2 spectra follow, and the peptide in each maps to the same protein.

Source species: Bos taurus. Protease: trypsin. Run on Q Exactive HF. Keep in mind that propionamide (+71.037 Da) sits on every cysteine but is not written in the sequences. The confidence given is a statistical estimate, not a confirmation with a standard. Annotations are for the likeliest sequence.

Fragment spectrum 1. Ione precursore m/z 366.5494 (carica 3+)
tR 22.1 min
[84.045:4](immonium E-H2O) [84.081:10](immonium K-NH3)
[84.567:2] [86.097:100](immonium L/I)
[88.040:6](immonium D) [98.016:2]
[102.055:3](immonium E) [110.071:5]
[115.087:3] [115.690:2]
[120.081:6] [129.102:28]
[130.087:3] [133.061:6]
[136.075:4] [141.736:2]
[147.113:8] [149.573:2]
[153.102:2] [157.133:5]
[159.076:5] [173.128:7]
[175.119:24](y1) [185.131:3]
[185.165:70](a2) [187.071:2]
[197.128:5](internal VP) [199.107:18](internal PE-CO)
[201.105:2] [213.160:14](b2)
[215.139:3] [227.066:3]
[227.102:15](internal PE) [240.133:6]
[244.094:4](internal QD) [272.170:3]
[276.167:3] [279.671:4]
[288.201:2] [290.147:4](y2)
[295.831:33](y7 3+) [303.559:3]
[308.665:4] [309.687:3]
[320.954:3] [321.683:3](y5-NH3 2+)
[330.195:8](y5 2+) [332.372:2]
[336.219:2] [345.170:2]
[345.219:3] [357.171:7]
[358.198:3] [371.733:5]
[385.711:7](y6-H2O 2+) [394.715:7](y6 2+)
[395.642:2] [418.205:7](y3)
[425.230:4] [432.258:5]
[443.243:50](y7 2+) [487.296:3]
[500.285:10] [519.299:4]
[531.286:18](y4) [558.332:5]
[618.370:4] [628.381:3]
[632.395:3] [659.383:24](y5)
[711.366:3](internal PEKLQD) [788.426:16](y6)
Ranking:
#1 LVPEKLQDR [99%]

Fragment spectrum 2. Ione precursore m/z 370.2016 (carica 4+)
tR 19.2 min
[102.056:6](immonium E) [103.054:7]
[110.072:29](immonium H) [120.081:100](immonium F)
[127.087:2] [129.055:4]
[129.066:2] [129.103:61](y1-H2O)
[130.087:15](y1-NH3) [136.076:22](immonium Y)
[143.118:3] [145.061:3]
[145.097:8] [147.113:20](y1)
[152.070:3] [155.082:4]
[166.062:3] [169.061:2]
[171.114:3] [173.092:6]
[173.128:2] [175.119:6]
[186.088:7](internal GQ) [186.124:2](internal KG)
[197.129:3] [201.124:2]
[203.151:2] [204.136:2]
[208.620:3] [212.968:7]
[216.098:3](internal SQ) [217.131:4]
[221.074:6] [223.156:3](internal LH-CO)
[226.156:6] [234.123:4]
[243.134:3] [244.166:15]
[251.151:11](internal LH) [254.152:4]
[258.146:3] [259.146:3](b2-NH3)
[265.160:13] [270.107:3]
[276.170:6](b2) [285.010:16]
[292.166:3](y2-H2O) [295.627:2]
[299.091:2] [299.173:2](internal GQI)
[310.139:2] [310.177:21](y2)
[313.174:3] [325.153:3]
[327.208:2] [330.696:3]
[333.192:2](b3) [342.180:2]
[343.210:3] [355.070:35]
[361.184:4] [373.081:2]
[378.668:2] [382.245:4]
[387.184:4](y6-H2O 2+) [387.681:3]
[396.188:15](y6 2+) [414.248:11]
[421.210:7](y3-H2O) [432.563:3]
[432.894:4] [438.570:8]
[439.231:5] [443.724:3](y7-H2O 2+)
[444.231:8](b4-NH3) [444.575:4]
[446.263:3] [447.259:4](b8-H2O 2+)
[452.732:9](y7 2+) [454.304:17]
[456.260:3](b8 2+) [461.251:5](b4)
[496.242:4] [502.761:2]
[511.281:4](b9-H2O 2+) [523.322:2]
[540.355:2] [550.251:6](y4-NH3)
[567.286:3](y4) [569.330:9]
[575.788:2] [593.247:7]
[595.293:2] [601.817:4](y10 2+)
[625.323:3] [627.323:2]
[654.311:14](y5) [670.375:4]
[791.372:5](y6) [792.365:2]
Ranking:
#1 FKGQILHSQEYK [99%]

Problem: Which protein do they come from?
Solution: Flavin-containing monooxygenase (FMO4, G5E5J8).

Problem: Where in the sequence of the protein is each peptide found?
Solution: FKGQILHSQEYK (166-177), LVPEKLQDR (542-550).

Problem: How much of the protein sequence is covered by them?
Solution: 21 of the 553 residues, or 4%.